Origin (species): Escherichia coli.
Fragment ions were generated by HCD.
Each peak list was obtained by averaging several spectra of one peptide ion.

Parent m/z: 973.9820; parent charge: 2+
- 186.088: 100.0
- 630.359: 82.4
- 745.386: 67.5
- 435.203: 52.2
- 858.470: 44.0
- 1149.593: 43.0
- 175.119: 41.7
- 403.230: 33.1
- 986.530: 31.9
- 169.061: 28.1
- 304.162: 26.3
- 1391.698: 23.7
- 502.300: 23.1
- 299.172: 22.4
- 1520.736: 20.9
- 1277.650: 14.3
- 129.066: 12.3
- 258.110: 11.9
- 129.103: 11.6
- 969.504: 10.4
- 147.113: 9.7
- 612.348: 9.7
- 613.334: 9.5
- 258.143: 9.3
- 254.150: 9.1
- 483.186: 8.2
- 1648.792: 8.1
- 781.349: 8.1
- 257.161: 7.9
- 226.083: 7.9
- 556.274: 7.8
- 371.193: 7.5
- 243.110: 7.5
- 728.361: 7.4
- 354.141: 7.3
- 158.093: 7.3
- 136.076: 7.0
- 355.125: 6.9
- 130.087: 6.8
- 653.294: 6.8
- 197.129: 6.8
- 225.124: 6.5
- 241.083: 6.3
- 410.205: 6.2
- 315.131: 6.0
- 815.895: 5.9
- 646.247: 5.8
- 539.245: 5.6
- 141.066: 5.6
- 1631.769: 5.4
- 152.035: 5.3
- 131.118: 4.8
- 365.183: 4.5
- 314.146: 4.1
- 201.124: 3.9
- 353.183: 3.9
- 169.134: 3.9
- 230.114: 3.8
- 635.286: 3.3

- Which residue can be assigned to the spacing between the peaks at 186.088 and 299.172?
  A difference of 113.084 is observed; it matches leucine or isoleucine (L/I), residue mass 113.084.

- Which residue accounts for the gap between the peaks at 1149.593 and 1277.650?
  It works out to 128.057, which fits glutamine (Q) (residue mass 128.059).

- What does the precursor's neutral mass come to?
  Subtract 1.00728 from the m/z and multiply the result by 2: 1945.949 Da.

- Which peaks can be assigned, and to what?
  175.119,y1+
304.162,y2+
403.230,y3+
502.300,y4+
630.359,y5+
745.386,y6+
858.470,y7+
986.530,y8+
1149.593,y9+
1277.650,y10+
1391.698,y11+
1520.736,y12+
1648.792,y13+
186.088,b2+
299.172,b3+
556.274,b5+
612.348,y5-H2O+
613.334,y5-NH3+
728.361,y6-NH3+
969.504,y8-NH3+
1631.769,y13-NH3+
815.895,y13-H2O++
169.061,b2-NH3+
410.205,b4-NH3+
539.245,b5-NH3+
653.294,b6-NH3+
781.349,b7-NH3+
158.093,a2+
230.114,internal QE-CO
243.110,internal NQ
258.110,internal QE
353.183,internal IQE-H2O
371.193,internal IQE
136.076,imm Y

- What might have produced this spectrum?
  {"GQIQENQYQLN(deam)QVVER": "99%"}

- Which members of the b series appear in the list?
  b2, b3 and b5.

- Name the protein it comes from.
  Cell division coordinator CpoB (cpoB, P45955), residues 75 to 90.

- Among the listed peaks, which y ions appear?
  y1, y2, y3, y4, y5, y6, y7, y8, y9, y10, y11, y12 and y13.